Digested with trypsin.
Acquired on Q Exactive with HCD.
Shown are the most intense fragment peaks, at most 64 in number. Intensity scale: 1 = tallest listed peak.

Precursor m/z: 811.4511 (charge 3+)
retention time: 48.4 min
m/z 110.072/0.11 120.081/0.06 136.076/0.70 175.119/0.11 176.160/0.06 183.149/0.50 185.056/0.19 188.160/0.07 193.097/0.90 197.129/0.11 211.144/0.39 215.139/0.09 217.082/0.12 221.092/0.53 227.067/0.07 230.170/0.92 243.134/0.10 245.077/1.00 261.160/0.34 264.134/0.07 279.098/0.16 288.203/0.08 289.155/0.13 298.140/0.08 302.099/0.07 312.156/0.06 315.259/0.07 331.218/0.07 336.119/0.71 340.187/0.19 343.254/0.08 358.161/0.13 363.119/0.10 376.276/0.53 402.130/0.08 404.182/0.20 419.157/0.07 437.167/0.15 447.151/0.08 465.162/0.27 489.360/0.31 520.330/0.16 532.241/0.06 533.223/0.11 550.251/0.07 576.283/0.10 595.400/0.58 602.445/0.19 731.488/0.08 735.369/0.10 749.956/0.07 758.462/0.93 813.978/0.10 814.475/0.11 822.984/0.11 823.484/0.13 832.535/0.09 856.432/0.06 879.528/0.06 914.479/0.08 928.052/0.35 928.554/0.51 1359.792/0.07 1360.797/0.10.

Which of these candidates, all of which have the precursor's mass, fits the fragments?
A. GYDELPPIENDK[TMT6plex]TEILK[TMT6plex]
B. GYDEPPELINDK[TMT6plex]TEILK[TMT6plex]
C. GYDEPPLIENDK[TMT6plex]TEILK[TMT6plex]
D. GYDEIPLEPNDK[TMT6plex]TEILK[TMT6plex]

Choose D, GYDEIPLEPNDK[TMT6plex]TEILK[TMT6plex]. Compare the matched b and y ions: 11 for A, 9 for B, 9 for C and 13 for D.

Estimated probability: 0.99
Marked peaks:
- imm Y, 136.076
- internal-IP-CO, 183.149
- a2, 193.097
- internal-IP, 211.144
- internal-EI-CO, 215.139
- internal-DE-CO, 217.082
- b2, 221.092
- internal-DE-H2O, 227.067
- whole tag, 230.170
- internal-EI, 243.134
- internal-DE, 245.077
- internal-YD, 279.098
- b3, 336.119
- internal-EIP, 340.187
- internal-DEI, 358.161
- y1, 376.276
- a4, 437.167
- b4-H2O, 447.151
- b4, 465.162
- y2, 489.360
- y6 2+, 595.400
- y3, 602.445
- y4, 731.488
- y9-NH3 2+, 749.956
- y9 2+, 758.462
- y10-H2O 2+, 813.978
- y10-NH3 2+, 814.475
- y10 2+, 822.984
- y10 2+ isotope, 823.484
- y5, 832.535
- y11 2+, 879.528
- internal-PNDK[TMT6plex]TE, 914.479
- y12 2+, 928.052
- y12 2+ isotope, 928.554